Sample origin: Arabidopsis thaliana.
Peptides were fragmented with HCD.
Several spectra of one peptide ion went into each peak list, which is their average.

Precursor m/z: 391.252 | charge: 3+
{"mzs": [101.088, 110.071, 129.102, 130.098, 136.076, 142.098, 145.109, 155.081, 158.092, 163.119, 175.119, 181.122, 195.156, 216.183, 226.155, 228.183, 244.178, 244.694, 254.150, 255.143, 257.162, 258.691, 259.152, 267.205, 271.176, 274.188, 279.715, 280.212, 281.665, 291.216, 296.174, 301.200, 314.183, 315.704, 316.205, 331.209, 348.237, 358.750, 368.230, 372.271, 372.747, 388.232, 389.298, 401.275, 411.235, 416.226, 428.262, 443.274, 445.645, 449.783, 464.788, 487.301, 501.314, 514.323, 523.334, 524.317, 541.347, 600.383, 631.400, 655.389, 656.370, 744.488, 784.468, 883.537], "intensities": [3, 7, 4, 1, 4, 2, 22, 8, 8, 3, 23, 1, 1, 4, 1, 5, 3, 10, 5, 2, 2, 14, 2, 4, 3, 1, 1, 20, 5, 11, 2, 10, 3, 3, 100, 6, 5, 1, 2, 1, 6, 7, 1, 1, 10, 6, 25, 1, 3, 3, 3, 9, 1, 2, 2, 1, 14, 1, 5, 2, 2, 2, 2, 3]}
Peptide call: (itraq4)-VK(itraq4)DLPGVR
Reliability: 99%
Also possible: none
Modifications: an iTRAQ 4-plex tag on the N-terminus and an iTRAQ 4-plex tag on K2 | Calculated mass: 1170.7328 Da | Matched intensity: 66% | Bond coverage: 7 of 7 | From protein: Small ribosomal subunit protein uS12cz/uS12cy (rps12-A, P62126) | Location: 87-94 | Protein's organism: Arabidopsis thaliana
Peak assignments:
316.205	b3++
428.262	y4+
175.119	y1+
145.109	whole tag
541.347	y5+
258.691	b2++
411.235	y4-NH3+
155.081	PG internal
158.092	y1-NH3+
388.232	K(itraq4)D internal
372.747	b4++
331.209	y3+
631.400	b3+
254.150	PGV internal
216.183	a1+
464.788	y7++
244.178	b1+
449.783	b6++
314.183	y3-NH3+
271.176	y5++
744.488	b4+
257.162	y2-NH3+
656.370	y6+
524.317	y5-NH3+
274.188	y2+
181.122	y5+++
501.314	K(itraq4)DL internal